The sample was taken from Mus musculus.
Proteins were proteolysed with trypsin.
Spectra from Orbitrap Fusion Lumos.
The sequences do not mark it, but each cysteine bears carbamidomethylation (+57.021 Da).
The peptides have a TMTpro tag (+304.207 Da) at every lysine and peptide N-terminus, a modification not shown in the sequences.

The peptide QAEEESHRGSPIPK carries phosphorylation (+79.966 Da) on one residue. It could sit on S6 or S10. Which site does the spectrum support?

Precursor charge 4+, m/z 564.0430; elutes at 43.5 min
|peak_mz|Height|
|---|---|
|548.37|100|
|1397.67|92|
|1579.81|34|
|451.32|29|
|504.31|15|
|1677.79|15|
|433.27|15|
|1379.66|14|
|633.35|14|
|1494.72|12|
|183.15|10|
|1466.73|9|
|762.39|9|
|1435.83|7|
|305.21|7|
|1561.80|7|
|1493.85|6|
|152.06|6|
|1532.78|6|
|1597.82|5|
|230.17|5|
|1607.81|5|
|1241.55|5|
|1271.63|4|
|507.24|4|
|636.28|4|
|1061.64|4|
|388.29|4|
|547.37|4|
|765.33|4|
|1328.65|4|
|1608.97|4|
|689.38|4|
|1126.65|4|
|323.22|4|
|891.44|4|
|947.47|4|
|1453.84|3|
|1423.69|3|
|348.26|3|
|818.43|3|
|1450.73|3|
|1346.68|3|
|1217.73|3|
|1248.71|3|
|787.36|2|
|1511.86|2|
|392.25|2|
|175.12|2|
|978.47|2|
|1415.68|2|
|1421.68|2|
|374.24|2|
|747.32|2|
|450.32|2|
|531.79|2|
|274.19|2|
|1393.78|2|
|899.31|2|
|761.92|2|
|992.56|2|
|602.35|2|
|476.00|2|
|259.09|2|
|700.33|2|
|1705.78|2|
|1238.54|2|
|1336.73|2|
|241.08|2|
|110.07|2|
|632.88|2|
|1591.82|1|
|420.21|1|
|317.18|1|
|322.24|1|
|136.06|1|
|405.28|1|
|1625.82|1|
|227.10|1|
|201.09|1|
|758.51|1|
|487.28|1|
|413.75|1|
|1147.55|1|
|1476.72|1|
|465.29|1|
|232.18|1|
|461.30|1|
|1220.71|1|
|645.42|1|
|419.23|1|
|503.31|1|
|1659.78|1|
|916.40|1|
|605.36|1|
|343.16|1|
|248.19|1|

The site is S10, and the peptide is written QAEEESHRGS(ph)PIPK. The ions b6 at 978.47, b8 at 1271.63 and b9 at 1328.65 fit S10 and not S6.

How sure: 0.99
Fragment assignments: {"451.32": "y1", "548.37": "y2", "758.51": "y4", "433.27": "b1", "504.31": "b2", "633.35": "b3", "762.39": "b4", "891.44": "b5", "978.47": "b6", "1271.63": "b8", "1328.65": "b9", "1705.78": "b12", "632.88": "y9-H3PO4²⁺", "1393.78": "y10-H3PO4", "761.92": "y11-H3PO4²⁺", "487.28": "b2-NH3", "1397.67": "b10-H3PO4", "1494.72": "b11-H3PO4", "1607.81": "b12-H3PO4", "405.28": "a1", "605.36": "a3", "1677.79": "a12", "201.09": "int. AE", "241.08": "int. EE-H2O", "259.09": "int. EE", "110.07": "imm(H)", "305.21": "cleaved tag"}